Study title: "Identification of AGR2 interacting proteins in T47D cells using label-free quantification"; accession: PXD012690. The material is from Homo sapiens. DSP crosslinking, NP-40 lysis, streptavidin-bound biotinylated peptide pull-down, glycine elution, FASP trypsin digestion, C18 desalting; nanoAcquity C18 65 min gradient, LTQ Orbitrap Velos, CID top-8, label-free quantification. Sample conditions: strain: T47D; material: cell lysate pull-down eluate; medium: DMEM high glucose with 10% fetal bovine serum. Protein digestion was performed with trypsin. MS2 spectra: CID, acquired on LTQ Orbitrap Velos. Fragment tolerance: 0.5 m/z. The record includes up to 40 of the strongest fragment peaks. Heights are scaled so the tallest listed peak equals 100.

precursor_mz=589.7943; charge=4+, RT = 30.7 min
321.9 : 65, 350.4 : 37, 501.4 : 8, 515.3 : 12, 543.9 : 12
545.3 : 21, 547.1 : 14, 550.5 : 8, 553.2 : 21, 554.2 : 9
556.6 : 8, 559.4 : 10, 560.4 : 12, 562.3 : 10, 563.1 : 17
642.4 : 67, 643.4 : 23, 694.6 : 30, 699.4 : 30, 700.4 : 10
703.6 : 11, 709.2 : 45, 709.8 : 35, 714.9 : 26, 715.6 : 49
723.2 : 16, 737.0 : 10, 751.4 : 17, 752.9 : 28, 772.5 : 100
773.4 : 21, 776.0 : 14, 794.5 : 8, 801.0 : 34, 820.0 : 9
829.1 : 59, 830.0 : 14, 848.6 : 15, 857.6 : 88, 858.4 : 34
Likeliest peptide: VLQHYQESDKGEELGPGNVQK as its M+1 isotope
Match confidence: 70%
Alternatives: VLQHYQ[Deamidated]ESDKGEELGPGNVQK (5%); anything else (25%)
Precursor neutral mass: 2355.148 Da (M+1 peak)
Identified fragments, assuming the first: 350.4 -> y7++, 545.3 -> y5+, 553.2 -> b14+++, 642.4 -> y6+, 694.6 -> b19+++, 699.4 -> y7+, 700.4 -> y7+ isotope, 751.4 -> b6-H2O+, 752.9 -> y20+++, 772.5 -> b13++, 820.0 -> b14-H2O++, 829.1 -> b14++, 857.6 -> b15++